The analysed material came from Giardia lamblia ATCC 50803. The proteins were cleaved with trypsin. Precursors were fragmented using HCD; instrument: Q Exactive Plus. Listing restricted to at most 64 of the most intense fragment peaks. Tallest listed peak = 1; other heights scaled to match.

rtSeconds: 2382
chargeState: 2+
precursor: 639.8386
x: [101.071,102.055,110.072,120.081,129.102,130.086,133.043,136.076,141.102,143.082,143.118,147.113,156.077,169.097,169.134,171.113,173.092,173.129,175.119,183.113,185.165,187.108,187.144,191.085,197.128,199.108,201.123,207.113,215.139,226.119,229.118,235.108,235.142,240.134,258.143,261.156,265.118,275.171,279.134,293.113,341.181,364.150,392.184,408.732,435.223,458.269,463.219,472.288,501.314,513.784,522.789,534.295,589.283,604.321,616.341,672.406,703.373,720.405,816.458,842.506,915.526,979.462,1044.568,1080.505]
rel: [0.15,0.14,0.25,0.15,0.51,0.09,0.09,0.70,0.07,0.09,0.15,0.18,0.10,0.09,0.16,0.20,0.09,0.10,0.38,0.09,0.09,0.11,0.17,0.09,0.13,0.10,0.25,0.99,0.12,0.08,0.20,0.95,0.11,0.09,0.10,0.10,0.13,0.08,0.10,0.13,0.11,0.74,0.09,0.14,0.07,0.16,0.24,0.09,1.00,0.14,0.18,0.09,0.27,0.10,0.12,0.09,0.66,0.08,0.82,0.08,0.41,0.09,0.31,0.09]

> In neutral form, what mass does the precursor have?
Using (m/z − 1.00728) × 2, the mass is 1277.663 Da.

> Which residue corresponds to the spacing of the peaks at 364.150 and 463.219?
They sit 99.069 apart, and that matches valine (V) (residue mass 99.068).

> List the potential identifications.
AYEVLSDPTKR
Confidence: 99%

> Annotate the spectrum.
175.119  y1
501.314  y4
616.341  y5
703.373  y6
816.458  y7
408.732  y7^2
915.526  y8
458.269  y8^2
1044.568  y9
522.789  y9^2
604.321  y10^2
235.108  b2
364.150  b3
463.219  b4
513.784  y9-H2O^2
207.113  a2
435.223  a4
171.113  internal PT-CO
173.129  internal LS-CO
183.113  internal LS-H2O
199.108  internal PT
201.123  internal LS
229.118  internal EV
265.118  internal YE-CO
293.113  internal YE
392.184  internal YEV
102.055  imm. E
136.076  imm. Y

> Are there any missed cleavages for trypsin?
Missed sites: 1, after K10.

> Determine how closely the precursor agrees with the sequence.
The theoretical value, m/z 639.8381, yields a relative error of +0.8 ppm.

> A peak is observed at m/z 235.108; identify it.
At m/z 235.108: b2, corresponding to the first 2 residues (AY), charge 1+.